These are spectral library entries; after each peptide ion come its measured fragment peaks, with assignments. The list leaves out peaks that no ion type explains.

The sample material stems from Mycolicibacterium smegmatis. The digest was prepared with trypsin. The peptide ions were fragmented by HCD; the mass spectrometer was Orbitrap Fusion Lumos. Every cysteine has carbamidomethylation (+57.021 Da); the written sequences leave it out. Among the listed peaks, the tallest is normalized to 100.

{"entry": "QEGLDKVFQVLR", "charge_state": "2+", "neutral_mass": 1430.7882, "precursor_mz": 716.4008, "mass": [175.118, 230.112, 244.128, 258.107, 288.202, 315.129, 387.269, 400.217, 410.201, 411.187, 428.211, 445.282, 502.796, 515.328, 525.228, 526.210, 587.848, 662.395, 707.393, 707.887, 761.463, 889.557, 1004.584, 1117.666, 1174.687], "I": [11, 5, 6, 6, 4, 4, 4, 1, 2, 2, 2, 6, 2, 7, 6, 2, 7, 25, 62, 100, 21, 18, 15, 3, 10], "ion": ["y1", "a2", "internal-DK", "b2", "y2", "b3", "y3", "a4", "b4-H2O", "b4-NH3", "b4", "y7^2", "y8^2", "y4", "b5-H2O", "b5-NH3", "y10^2", "y5", "parent-H2O^2", "parent-NH3^2", "y6", "y7", "y8", "y9", "y10"]}
Match probability: 99%

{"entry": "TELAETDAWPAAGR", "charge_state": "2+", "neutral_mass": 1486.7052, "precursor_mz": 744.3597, "mass": [203.101, 231.096, 232.139, 344.180, 471.265, 657.340, 728.381, 843.406, 944.455, 1073.497, 1144.531], "I": [27, 39, 12, 22, 100, 17, 45, 25, 43, 23, 16], "ion": ["a2", "b2", "y2", "b3", "y5", "y6", "y7", "y8", "y9", "y10", "y11"]}
Match probability: 99%

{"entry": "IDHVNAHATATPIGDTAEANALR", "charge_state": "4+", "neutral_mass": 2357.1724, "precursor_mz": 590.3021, "mass": [175.118, 201.123, 253.092, 359.238, 383.190, 465.242, 473.282, 544.318, 557.274, 566.279, 614.806, 671.347, 673.360, 744.397, 757.369, 798.888, 845.444, 1017.487, 1113.537], "I": [26, 8, 18, 10, 24, 9, 35, 74, 86, 82, 24, 30, 100, 54, 11, 23, 13, 21, 15], "ion": ["y1", "a2", "internal-DH", "y3", "internal-PIGD", "b4", "y4", "y5", "b11-H2O^2", "b11^2", "b12^2", "b13^2", "y6", "y7", "b15^2", "b16-H2O^2", "y8", "y10", "b11-H2O"]}
Match probability: 99%